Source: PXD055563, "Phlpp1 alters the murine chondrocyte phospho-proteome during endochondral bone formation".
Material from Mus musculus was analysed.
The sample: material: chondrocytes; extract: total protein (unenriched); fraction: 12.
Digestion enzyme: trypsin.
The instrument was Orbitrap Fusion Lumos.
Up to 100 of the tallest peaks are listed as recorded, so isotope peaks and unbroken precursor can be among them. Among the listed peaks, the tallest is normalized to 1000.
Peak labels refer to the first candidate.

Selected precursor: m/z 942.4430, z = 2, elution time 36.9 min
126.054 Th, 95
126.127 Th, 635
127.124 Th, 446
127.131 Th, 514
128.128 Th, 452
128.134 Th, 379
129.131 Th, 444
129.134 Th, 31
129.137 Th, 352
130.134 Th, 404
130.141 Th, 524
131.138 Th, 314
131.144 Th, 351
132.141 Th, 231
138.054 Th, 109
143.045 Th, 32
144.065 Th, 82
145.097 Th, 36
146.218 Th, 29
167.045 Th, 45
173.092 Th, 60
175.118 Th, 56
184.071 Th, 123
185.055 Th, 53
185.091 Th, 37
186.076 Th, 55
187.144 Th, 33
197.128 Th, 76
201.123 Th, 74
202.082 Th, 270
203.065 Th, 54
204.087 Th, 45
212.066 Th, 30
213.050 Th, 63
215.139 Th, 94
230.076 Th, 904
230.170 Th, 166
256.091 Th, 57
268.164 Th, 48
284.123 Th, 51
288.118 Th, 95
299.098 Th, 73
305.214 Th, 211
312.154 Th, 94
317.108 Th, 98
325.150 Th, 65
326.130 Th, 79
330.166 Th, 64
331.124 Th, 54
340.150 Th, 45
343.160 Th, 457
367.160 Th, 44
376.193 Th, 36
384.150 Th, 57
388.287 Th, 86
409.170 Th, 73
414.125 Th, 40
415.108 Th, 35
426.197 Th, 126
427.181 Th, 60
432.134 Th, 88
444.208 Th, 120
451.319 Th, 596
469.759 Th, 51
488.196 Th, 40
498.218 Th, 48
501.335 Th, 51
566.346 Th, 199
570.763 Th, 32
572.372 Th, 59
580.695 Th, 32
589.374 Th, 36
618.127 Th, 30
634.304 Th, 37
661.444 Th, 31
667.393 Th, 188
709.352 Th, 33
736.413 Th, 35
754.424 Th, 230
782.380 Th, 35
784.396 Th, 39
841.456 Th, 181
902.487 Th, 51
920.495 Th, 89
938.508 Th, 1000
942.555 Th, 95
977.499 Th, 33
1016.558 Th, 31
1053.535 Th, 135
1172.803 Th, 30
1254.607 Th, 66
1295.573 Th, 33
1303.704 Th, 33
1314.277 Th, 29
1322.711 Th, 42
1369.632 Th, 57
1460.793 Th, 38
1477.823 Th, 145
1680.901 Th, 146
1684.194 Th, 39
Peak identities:
451.32 → y_1
566.35 → y_2
667.39 → y_3
754.42 → y_4
841.46 → y_5
938.51 → y_6
1053.54 → y_7
1254.61 → y_9
1369.63 → y_10
230.08 → b_2
343.16 → b_3
444.21 → b_4
736.41 → y_4-H2O
920.50 → y_6-H2O
212.07 → b_2-H2O
213.05 → b_2-NH3
325.15 → b_3-H2O
326.13 → b_3-NH3
426.20 → b_4-H2O
427.18 → b_4-NH3
498.22 → b_5-NH3
202.08 → a_2
145.10 → internal-TA-CO
173.09 → internal-TA
185.06 → internal-DS-H2O
185.09 → internal-PS
187.14 → internal-IT-CO
197.13 → internal-IT-H2O
203.07 → internal-DS
215.14 → internal-IT
288.12 → internal-TAD
299.10 → internal-DSN-H2O
312.15 → internal-DIT-H2O
317.11 → internal-DSN
330.17 → internal-DIT
432.13 → internal-DSND
488.20 → internal-PSSTD
305.21 → tag ion
126.13 → reporter
127.12 → reporter
127.13 → reporter
128.13 → reporter
128.13 → reporter
129.13 → reporter
129.13 → reporter
129.14 → reporter
130.13 → reporter
130.14 → reporter
131.14 → reporter
131.14 → reporter
132.14 → reporter
Best candidate: NDITADSNDPSSTDK[TMTpro] (99%)
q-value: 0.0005
From protein: MKIAA3013 protein (Scaf11, Q6ZPE9)
Residues: 1053-1067
Protein's organism: Mus musculus
Observed mass: 1882.871 Da